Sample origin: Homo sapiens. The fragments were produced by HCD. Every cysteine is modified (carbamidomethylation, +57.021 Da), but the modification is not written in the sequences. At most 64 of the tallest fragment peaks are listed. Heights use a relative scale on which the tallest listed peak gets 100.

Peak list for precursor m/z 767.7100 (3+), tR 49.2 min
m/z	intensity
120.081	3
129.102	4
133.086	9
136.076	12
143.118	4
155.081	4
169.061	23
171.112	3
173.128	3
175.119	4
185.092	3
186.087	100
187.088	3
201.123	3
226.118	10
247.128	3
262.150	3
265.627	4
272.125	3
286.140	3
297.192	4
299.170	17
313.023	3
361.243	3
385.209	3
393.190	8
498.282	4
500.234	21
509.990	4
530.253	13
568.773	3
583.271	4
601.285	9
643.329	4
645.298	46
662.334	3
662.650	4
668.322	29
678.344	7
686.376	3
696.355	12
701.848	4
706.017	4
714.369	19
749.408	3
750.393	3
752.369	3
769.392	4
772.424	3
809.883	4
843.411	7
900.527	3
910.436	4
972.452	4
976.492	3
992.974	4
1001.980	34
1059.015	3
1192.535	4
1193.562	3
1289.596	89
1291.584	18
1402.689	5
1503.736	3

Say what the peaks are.
175.119 is y1 | 262.150 is y2 | 393.190 is y3 | 530.253 is y4 | 265.627 is y4 2+ | 643.329 is y5 | 714.369 is y6 | 843.411 is y7 | 972.452 is y8 | 1192.535 is y10 | 1289.596 is y11 | 645.298 is y11 2+ | 1402.689 is y12 | 701.848 is y12 2+ | 1503.736 is y13 | 752.369 is y13 2+ | 809.883 is y14 2+ | 1001.980 is y18 2+ | 668.322 is y18 3+ | 706.017 is y19 3+ | 186.087 is b2 | 299.170 is b3 | 696.355 is y6-H2O | 992.974 is y18-H2O 2+ | 169.061 is b2-NH3 | 155.081 is internal PG | 173.128 is internal SL-CO | 185.092 is internal PS | 201.123 is internal SL | 272.125 is internal PSS | 385.209 is internal LPSS | 500.234 is internal PSSLD | 601.285 is internal PSSLDT | 136.076 is immonium Y

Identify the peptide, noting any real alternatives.
GQLPSSLDTLPGYEEALHMSR [0.99]